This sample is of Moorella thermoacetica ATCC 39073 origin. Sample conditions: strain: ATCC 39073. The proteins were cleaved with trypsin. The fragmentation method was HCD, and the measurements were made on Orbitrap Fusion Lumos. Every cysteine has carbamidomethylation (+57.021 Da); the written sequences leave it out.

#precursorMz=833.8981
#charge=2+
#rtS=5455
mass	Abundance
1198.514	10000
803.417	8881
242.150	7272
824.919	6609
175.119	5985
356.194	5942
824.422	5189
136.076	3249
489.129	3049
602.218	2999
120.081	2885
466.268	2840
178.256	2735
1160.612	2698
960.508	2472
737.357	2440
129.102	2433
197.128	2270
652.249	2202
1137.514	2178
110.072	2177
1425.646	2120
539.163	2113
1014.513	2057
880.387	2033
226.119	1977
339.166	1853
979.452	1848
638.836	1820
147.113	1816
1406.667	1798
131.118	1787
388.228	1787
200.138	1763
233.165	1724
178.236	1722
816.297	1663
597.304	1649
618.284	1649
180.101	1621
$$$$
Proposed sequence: LMDM(ox)SIEELDLSVR
P(correct): 35%
Competing matches: LM(ox)DMSIEELDLSVR, 25%
The site of the modification is ambiguous.
Neutral mass: 1665.782 Da
Peak assignments (top candidate):
ion	m/z
y1	175.119
y8	960.508
y10	1160.612